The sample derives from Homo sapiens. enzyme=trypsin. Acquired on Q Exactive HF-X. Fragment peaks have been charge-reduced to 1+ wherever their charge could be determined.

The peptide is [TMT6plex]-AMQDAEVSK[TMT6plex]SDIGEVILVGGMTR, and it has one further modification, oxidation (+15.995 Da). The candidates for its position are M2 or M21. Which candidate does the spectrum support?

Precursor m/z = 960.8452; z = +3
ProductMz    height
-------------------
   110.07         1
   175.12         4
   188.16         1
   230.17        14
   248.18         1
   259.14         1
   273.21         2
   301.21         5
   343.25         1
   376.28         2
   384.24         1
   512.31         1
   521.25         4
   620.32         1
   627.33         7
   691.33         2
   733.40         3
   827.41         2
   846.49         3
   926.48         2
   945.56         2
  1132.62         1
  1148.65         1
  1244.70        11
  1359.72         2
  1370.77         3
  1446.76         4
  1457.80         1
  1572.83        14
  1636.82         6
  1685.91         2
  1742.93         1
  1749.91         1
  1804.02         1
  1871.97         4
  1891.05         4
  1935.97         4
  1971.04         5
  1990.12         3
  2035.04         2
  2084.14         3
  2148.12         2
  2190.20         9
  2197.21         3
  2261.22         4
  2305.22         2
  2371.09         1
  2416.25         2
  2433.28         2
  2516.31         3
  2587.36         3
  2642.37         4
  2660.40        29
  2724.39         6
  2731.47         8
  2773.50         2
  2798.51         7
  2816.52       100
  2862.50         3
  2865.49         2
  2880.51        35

Ion evidence (y12 at 1244.70, b11 at 1636.82 and y19 at 2190.20) fits M2, not M21. The modification is on M2: [TMT6plex]-AM[Oxidation]QDAEVSK[TMT6plex]SDIGEVILVGGMTR.

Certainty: 99%
Ions assigned:
y1 +R 175.12
y5 521.25
y6 +V 620.32
y7 +L 733.40
y8 +I 846.49
y9 +V 945.56
y12 +IGE 1244.70
y13 +D 1359.72
y14 +S 1446.76
y15 +K[TMT6plex] 1804.02
y16 +S 1891.05
y17 +V 1990.12
y19 +AE 2190.20
y20 +D 2305.22
y21 +Q 2433.28
b1 +[TMT6plex]-A 301.21
b4 +M[Oxidation]QD 691.33
b11 1636.82
b12 +I 1749.91
b14 +GE 1935.97
b15 +V 2035.04
b16 +I 2148.12
b17 +L 2261.22
y2-NH3 259.14
y21-NH3 2416.25
y22-CH4SO 2516.31
b2-CH4SO 384.24
b3-CH4SO 512.31
b4-CH4SO 627.33
b6-CH4SO 827.41
b7-CH4SO 926.48
b9-CH4SO 1370.77
b10-CH4SO 1457.80
b11-CH4SO 1572.83
b12-CH4SO 1685.91
b13-CH4SO 1742.93
b14-CH4SO 1871.97
b15-CH4SO 1971.04
b16-CH4SO 2084.14
b17-CH4SO 2197.21
b21-H2O 2587.36
a1 273.21
precursor 2880.51
cleaved tag 230.17